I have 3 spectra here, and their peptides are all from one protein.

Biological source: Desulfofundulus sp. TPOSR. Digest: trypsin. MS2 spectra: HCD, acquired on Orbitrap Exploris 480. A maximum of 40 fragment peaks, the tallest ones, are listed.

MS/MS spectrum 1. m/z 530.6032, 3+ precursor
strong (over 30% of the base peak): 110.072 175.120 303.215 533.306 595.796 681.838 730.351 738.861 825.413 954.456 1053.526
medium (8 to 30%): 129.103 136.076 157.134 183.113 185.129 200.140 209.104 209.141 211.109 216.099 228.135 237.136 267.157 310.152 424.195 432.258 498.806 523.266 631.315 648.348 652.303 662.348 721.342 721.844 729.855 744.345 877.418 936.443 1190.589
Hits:
* INTAHVEYETEKR (0.99)
Assigned peaks: {"y1+ +R": 175.120, "y2+ +K": 303.215, "y3+ +E": 432.258, "y4+ +T": 533.306, "y4++": 267.157, "y5+ +E": 662.348, "y6+ +Y": 825.413, "y7+ +E": 954.456, "y8+ +V": 1053.526, "y9+ +H": 1190.589, "y9++": 595.796, "y10++ +A": 631.315, "y11++ +T": 681.838, "y12++ +N": 738.861, "b2+ +IN": 228.135, "y7-H2O+": 936.443, "y12-H2O++": 729.855, "y12-NH3++": 730.351, "b2-NH3+": 211.109, "a2+": 200.140, "int AH": 209.104, "int HV-CO": 209.141, "int NT": 216.099, "int HV": 237.136, "int TAH": 310.152, "int NTAH": 424.195, "imm H": 110.072, "imm Y": 136.076}

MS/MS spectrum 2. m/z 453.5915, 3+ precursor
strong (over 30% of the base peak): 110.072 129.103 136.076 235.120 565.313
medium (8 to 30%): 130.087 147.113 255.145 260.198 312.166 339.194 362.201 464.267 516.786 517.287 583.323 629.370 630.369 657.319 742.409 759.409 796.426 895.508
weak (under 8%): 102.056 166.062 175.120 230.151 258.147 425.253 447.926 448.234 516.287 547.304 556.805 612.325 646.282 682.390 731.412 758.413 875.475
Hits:
* TKPHVNVGTIGHV (0.99)
Assigned peaks: {"y2+ +HV": 255.145, "y3+ +G": 312.166, "y4+ +I": 425.253, "y6+ +GT": 583.323, "y7+ +V": 682.390, "y8+ +N": 796.426, "y9+ +V": 895.508, "y10++ +H": 516.786, "y11++ +P": 565.313, "y12++ +K": 629.370, "b2+ +TK": 230.151, "b4+ +PH": 464.267, "b6++ +VN": 339.194, "y11-NH3++": 556.805, "b7-NH3+": 759.409, "int VGT": 258.147, "int PHVN": 448.234, "int PHVNV": 547.304, "imm H": 110.072}

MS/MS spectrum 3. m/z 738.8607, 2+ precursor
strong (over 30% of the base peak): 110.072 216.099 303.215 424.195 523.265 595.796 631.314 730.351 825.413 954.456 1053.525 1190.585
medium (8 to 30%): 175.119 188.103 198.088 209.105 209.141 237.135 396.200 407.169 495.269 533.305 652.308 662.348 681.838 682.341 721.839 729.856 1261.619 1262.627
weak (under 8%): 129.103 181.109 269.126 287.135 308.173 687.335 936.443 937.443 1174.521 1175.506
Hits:
* NTAHVEYETEKR (0.99)
Assigned peaks: {"y1+ +R": 175.119, "y2+ +K": 303.215, "y4+ +TE": 533.305, "y5+ +E": 662.348, "y6+ +Y": 825.413, "y7+ +E": 954.456, "y8+ +V": 1053.525, "y9+ +H": 1190.585, "y9++": 595.796, "y10+ +A": 1261.619, "y10++": 631.314, "y11++ +T": 681.838, "b2+ +NT": 216.099, "b3+ +A": 287.135, "b4+ +H": 424.195, "b5+ +V": 523.265, "b6+ +E": 652.308, "y7-H2O+": 936.443, "b2-H2O+": 198.088, "b3-H2O+": 269.126, "b4-NH3+": 407.169, "a2+": 188.103, "a4+": 396.200, "a5+": 495.269, "p-H2O++": 729.856, "p-NH3++": 730.351, "int AH-CO": 181.109, "int AH": 209.105, "int HV-CO": 209.141, "int HV": 237.135, "int AHV": 308.173, "imm H": 110.072, "y11++ iso1": 682.341, "y7-H2O+ iso1": 937.443, "y10+ iso1": 1262.627}

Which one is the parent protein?
Elongation factor Tu (tuf, A0A1M6M036, Desulfofundulus thermosubterraneus).

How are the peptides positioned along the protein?
TKPHVNVGTIGHV (9-21), INTAHVEYETEKR (63-75), NTAHVEYETEKR (64-75).

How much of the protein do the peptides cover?
26 of 400 residues; coverage 6%.